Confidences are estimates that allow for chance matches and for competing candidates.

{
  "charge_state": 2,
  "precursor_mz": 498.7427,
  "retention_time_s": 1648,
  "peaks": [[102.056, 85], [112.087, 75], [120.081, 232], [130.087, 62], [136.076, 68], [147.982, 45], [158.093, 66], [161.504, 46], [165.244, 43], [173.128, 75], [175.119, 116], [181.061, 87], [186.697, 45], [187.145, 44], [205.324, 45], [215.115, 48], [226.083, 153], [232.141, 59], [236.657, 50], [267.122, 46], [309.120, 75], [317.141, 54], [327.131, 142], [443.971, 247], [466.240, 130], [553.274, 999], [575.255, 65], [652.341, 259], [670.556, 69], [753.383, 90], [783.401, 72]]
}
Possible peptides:
- ENTVSSFGR	confident
Mods: none
Matched intensity: 66%
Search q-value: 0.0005
From protein: Methyl-accepting transducer domain-containing protein (HMPREF9195_01856, A0AA87NRM8)
Residues: 727-735
Order taken from the database: E1-N2, S6-F7
Fragment matches:
a1+: 102.056
R-NH3 immonium: 112.087
F immonium: 120.081
y1-NH3+: 158.093
y1+: 175.119
y2-NH3+: 215.115
b2-H2O+: 226.083
y2+: 232.141
b3-H2O+: 327.131
y4+: 466.240
y5+: 553.274
y6+: 652.341
y7+: 753.383

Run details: The sample: material: cell pellet. The protease here was trypsin. Note that the instrument was Q Exactive.